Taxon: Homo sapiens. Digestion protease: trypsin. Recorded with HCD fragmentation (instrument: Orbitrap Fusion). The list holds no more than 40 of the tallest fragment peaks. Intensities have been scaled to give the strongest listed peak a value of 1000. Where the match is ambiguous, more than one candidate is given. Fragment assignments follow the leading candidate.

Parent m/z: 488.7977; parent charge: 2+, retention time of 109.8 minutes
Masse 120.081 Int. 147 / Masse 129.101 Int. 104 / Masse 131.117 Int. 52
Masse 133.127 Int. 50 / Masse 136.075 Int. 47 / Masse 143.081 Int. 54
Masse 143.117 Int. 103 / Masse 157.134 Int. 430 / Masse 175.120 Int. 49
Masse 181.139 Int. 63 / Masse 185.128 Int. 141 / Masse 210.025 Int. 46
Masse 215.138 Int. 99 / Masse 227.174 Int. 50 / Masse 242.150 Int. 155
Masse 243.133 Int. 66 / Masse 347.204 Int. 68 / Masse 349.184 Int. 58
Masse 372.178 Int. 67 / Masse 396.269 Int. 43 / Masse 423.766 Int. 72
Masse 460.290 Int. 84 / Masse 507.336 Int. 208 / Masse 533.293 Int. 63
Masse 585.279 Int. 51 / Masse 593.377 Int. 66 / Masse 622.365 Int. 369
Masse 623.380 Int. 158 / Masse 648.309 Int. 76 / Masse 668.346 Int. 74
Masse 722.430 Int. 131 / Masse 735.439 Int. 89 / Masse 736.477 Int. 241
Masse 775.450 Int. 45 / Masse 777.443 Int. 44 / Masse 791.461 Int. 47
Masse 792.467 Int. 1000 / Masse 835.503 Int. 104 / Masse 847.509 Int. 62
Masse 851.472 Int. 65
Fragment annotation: 181.139 y1 +R(+6), 507.336 y4 +NVL, 622.365 y5 +D, 735.439 y6 +I, 792.467 y7 +G, 185.128 b2 +AL, 242.150 b3 +G, 157.134 a2
Proposed sequence: ALGIDNVLR(+6)
Confidence: confident
Modified residues: a heavy SILAC label on R9
Chemical formula: C36[13C]6H75N13O13
Precursor error: -0.0 ppm
Cleavages seen: 5 of 8
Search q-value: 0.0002
Source protein: Probable ATP-dependent RNA helicase DHX35 (DHX35, Q9H5Z1)
Stretches of unproven order: A1-L2, N6-L8